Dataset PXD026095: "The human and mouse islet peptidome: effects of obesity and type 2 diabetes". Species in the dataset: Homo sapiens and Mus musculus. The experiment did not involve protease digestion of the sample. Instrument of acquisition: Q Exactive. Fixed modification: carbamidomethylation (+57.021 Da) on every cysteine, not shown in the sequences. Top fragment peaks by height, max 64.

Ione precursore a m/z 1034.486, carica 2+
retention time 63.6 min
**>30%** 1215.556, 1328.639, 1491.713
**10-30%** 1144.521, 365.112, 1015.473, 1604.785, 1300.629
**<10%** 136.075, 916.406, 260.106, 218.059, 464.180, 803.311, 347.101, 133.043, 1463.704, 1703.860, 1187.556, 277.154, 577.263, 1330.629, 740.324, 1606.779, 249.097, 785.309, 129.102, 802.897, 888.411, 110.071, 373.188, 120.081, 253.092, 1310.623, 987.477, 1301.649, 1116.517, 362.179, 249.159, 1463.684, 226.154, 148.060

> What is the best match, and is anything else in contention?
(pyro)-QHLCGSHLVEALYLVCGE 99%

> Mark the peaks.
H immonium 110.071, C(cam) immonium 133.043, Y immonium 136.075, y1 148.060, internal CG 218.059, b2 249.097, internal LY-28 249.159, internal VC 260.106, internal LY 277.154, y3-18 347.101, b3 362.179, y3 365.112, internal LVC 373.188, y4 464.180, y5 577.263, y6 740.324, b7-18 785.309, b14^2 802.897, a8 888.411, b8 916.406, a9 987.477, b9 1015.473, a10 1116.517, b10 1144.521, a11 1187.556, b11 1215.556, b12-18 1310.623, b12 1328.639, a13 1463.704, b13 1491.713, b14 1604.785, b15 1703.860